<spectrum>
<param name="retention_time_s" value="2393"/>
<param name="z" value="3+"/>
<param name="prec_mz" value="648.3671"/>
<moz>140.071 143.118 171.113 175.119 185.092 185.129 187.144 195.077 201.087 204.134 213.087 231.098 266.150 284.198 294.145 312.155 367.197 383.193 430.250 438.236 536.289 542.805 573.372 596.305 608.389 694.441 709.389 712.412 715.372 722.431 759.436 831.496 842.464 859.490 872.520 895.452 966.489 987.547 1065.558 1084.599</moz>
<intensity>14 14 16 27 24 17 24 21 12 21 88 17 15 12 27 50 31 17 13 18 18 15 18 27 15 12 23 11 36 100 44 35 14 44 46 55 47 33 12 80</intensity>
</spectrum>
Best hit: (cam)-RPVVVNHPDLGETIAIR, probability 0.35
Neutral mass: 1942.079 Da
Interpreted peaks:
m/z 143.118: internal LG-CO
m/z 171.113: internal LG
m/z 175.119: y1
m/z 185.092: internal PD-CO
m/z 185.129: internal IA
m/z 213.087: internal PD
m/z 231.098: internal ET
m/z 383.193: internal PDLG
m/z 430.250: b7²⁺
m/z 536.289: b9²⁺
m/z 542.805: y10²⁺
m/z 573.372: y5
m/z 608.389: b5
m/z 694.441: a6
m/z 722.431: b6
m/z 759.436: y7
m/z 831.496: a7
m/z 842.464: b7-NH3
m/z 859.490: b7
m/z 872.520: y8
m/z 987.547: y9
m/z 1084.599: y10

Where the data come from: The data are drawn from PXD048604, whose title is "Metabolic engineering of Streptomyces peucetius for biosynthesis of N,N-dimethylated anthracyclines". The origin of the sample is Streptomyces peucetius subsp. caesius. The digest was prepared with trypsin. Spectra from Q Exactive HF, fragmentation method HCD.